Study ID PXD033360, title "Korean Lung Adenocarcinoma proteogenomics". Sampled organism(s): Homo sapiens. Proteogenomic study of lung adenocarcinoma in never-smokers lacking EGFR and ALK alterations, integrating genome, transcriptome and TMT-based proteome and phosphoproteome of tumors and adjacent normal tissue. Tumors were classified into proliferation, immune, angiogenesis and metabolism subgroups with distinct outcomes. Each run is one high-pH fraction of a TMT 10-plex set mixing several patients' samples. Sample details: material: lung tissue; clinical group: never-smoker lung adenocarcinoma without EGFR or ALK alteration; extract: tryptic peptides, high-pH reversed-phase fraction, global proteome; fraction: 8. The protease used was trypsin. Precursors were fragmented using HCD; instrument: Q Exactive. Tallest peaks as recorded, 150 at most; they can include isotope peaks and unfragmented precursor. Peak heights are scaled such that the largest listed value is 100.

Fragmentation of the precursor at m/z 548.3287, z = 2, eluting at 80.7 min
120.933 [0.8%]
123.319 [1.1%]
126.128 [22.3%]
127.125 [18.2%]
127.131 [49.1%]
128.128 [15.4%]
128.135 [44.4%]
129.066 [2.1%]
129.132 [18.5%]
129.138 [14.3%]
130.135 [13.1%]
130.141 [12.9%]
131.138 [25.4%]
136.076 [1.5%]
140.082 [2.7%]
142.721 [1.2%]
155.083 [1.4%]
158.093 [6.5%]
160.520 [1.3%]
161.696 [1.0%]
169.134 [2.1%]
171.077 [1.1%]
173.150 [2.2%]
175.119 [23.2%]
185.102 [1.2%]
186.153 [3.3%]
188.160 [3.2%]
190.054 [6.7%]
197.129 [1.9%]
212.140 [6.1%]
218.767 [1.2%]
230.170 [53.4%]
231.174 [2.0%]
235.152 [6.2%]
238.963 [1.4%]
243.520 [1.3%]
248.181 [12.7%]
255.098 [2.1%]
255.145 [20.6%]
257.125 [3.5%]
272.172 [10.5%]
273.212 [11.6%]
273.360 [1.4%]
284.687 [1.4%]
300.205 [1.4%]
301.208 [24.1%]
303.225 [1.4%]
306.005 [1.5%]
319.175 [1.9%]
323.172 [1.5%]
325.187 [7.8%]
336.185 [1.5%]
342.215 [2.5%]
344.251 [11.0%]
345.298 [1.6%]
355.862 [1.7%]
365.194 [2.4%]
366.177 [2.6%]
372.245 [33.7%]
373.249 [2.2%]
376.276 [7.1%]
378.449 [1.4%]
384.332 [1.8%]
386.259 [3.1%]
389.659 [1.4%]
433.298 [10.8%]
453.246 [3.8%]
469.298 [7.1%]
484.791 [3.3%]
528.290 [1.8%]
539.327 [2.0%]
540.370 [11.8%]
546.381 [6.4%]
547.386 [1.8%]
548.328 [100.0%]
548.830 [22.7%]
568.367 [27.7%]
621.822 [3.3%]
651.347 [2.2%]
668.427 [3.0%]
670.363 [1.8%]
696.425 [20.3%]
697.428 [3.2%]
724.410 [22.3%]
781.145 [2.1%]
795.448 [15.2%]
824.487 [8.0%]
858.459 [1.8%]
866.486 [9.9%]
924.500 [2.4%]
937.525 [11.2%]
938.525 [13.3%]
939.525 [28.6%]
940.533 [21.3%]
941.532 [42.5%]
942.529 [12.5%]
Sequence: (tmt)-AAPVQQPR
How sure: very strong, 99%
Modified residues: a TMT 6/10/11-plex tag on the N-terminus | Chemical formula: C45[13C]4H83N14[15N]O13 | Calculated mass: 1094.6399 Da | Precursor error: +2.7 ppm | Intensity explained: 72% | From protein: Cyclin-A2 (CCNA2, P20248) | Taxon: Homo sapiens | Precursor neutral mass: 1094.643 Da
Matched peaks: 126.128 [reporter]; 127.125 [reporter]; 127.131 [reporter]; 128.128 [reporter]; 128.135 [reporter]; 129.132 [reporter]; 129.138 [reporter]; 130.135 [reporter]; 130.141 [reporter]; 131.138 [reporter]; 158.093 [y1-NH3]; 169.134 [PV-CO internal]; 175.119 [y1]; 197.129 [PV internal]; 230.170 [cleaved tag]; 231.174 [cleaved tag 13C]; 255.145 [y2-NH3]; 257.125 [QQ internal]; 272.172 [y2]; 273.212 [a1]; 301.208 [b1]; 325.187 [PVQ internal]; 344.251 [a2]; 372.245 [b2]; 373.249 [b2 13C]; 453.246 [PVQQ internal]; 469.298 [b3]; 528.290 [y4]; 539.327 [prec-H2O^2]; 540.370 [a4]; 548.328 [prec^2]; 548.830 [prec^2 13C]; 568.367 [b4]; 668.427 [a5]; 696.425 [b5]; 697.428 [b5 13C]; 724.410 [y6]; 795.448 [y7]; 824.487 [b6]